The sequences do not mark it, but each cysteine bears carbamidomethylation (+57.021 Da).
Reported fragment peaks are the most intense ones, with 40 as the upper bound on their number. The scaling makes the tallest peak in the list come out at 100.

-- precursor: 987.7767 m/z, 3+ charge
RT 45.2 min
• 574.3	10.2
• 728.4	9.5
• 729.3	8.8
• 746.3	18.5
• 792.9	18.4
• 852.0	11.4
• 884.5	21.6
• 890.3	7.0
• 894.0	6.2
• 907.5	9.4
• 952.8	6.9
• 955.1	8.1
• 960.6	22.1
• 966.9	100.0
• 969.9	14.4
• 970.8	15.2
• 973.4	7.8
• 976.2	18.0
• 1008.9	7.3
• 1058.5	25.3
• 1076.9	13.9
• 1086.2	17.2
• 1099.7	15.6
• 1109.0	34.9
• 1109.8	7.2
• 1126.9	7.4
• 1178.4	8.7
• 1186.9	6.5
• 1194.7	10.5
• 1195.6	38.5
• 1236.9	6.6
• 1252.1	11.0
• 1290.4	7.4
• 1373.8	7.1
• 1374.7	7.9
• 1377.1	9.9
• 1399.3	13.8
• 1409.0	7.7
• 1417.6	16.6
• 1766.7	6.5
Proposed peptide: KSNEN(deam)GDTPNHPM(ox)GQTELSDGQLEAFK
Certainty: 75%
Could also be: KSNENGDTPNHPM(ox)GQ(deam)TELSDGQLEAFK (confidence 5%)
Annotation for the first candidate:
b5 574.3
b7-18 728.4
b7 746.3
y8 907.5
y17(2+) 952.8
b10 1058.5
b20-18(2+) or b20-17(2+) 1076.9
y20-18(2+) 1099.7
y20(2+) 1109.0
b22(2+) 1178.4
y22(2+) 1194.7
b11 1195.6
y23(2+) 1252.1
y25(2+) 1373.8
b26-18(2+) 1399.3
y26(2+) 1417.6

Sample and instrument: The analysed material came from Arabidopsis thaliana. Strep II-tagged NAA10 (in Col-0 background) and HYPK (in hypk-3 mutant background) were expressed in transgenic Arabidopsis, and the tagged proteins were affinity-purified from leaves of six-week-old short-day soil-grown plants to identify interaction partners of the N-terminal acetyltransferase A complex by mass spectrometry. Experimental condition: material: leaf; time: 6 weeks after germination; medium: soil, short-day; extract: Strep-Tactin XT affinity pull-down eluate. Protease: trypsin. MS instrument: Q Exactive HF | fragmentation: CID. Low-resolution MS/MS; allow 0.5 m/z on fragment masses.